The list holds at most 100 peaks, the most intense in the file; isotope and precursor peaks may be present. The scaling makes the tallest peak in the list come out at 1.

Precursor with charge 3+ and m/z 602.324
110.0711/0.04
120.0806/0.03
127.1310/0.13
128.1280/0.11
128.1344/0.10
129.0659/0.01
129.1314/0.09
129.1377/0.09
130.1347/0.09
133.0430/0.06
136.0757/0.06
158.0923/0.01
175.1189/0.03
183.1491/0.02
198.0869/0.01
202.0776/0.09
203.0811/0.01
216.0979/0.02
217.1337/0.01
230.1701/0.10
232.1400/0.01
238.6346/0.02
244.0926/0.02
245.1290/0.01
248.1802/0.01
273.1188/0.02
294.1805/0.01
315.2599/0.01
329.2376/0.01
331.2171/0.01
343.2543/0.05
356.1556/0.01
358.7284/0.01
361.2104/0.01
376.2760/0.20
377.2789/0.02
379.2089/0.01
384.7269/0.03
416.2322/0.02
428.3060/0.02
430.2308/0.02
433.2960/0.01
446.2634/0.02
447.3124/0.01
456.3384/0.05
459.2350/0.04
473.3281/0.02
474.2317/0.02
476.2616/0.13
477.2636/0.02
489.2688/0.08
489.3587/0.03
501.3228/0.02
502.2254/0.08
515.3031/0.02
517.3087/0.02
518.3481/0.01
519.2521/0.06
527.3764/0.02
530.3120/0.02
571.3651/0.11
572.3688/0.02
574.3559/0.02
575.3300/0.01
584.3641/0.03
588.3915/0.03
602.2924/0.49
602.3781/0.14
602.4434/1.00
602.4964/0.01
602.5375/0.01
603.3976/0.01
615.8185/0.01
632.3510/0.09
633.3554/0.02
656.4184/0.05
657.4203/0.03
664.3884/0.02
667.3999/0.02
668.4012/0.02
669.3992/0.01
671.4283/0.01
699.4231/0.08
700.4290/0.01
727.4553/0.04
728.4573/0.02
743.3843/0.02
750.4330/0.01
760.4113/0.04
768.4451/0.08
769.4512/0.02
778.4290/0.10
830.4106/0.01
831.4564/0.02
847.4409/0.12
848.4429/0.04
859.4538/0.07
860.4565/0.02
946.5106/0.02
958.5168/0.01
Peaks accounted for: 175.12 y1 +R, 232.14 y2 +G, 379.21 y3 +F, 476.26 y4 +P, 238.63 y4++, 575.33 y5 +V, 632.35 y6 +G, 760.41 y7 +Q, 847.44 y8 +S, 946.51 y9 +V, 343.25 b1 +[+229.1629]-I, 456.34 b2 +I, 571.37 b3 +D, 699.42 b4 +Q, 859.45 b5 +C[+57.0215], 958.52 b6 +V, 158.09 y1-NH3, 459.24 y4-NH3, 743.38 y7-NH3, 830.41 y8-NH3, 315.26 a1, 671.43 a4, 831.46 a5, 273.12 SQG internal, 120.08 immonium F, 133.04 immonium C(cam), 230.17 intact tag, 127.13 reporter, 128.13 reporter, 128.13 reporter, 129.13 reporter, 129.14 reporter, 130.13 reporter, 477.26 y4 iso1, 572.37 b3 iso1, 633.36 y6 iso1, 700.43 b4 iso1, 848.44 y8 iso1, 860.46 b5 iso1
Leading candidate: [+229.1629]-IIDQC[+57.0215]VSQGVPFGR
Chance of being right: 99%
Alternative assignments: none found
Modified residues: a TMT 6/10/11-plex tag on the N-terminus and carbamidomethylation on C5
Calculated mass: 1803.9504 Da
Matched intensity: 37%
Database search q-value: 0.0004

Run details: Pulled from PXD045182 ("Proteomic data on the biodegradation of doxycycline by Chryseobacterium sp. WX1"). The sample was prepared from Chryseobacterium sp. P567. Sample details: strain: WX1; material: cells; time: 24 h; medium: doxycycline degradation medium. Protease used: trypsin. Which instrument and fragmentation? Orbitrap Exploris 480 and HCD.